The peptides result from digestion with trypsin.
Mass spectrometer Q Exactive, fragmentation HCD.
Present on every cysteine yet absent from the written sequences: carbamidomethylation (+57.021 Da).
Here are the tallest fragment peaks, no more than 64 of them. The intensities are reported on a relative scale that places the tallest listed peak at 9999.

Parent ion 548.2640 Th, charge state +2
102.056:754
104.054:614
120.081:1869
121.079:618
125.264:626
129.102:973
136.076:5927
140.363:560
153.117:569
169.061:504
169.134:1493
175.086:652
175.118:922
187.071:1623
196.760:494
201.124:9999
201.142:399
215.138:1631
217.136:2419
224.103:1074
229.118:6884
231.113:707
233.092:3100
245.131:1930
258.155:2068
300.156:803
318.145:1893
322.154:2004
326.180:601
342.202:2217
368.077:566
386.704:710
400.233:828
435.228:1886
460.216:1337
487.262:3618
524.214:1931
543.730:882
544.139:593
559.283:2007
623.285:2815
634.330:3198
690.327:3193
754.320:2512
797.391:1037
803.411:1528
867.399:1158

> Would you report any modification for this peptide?
Yes, as follows: oxidation on M8.

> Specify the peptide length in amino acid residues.
9 residues.

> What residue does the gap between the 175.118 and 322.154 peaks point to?
Delta = 147.036; match: methionine (M) with oxidation (residue mass 147.035).

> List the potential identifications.
DIIMVSDM[Oxidation]R
Estimated confidence: 0.99
Other contenders: none in contention

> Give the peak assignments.
mz,ion
104.05,immonium M
175.12,y1
201.12,a2
229.12,b2
258.16,y2-CH4SO
322.15,y2
342.20,b3
460.22,y4-CH4SO
524.21,y4
559.28,y5-CH4SO
623.29,y5
690.33,y6-CH4SO
754.32,y6
803.41,y7-CH4SO
867.40,y7

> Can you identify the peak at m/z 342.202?
Ion b3 is the peak at m/z 342.202: the first 3 residues (DII), charge 1+.